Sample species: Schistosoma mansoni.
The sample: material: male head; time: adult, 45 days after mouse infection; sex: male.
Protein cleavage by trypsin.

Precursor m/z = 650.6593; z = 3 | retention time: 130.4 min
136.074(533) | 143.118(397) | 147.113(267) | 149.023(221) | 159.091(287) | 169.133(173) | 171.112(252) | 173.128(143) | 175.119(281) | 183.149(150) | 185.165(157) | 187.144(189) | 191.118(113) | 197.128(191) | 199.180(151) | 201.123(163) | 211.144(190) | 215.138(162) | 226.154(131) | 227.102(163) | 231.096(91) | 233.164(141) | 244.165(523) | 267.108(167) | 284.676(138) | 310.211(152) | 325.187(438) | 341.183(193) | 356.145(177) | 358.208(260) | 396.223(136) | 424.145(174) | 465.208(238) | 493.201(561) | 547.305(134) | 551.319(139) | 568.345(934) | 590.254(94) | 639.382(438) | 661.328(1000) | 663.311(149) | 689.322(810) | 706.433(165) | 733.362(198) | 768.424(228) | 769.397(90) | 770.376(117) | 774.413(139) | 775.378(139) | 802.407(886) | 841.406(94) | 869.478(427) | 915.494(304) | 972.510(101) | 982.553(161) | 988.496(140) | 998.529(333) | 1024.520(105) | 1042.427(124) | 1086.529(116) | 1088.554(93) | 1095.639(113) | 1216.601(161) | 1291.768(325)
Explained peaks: {"175.119": "y_1+ +R", "547.305": "y_4+ +VC(+57.02)I", "733.362": "y_6+ +AD", "775.378": "b_6+", "1086.529": "b_9-H2O+"}
Rank 1: VFNREELESIADVC(+57.02)IR (highly likely)
Calculated monoisotopic mass: 1948.9677 Da
Error: -5.9 ppm
Cleavages seen: 4 of 15
Order not fixed by the main ion series: V1-E6, L7-I10, A11-D12, V13-I15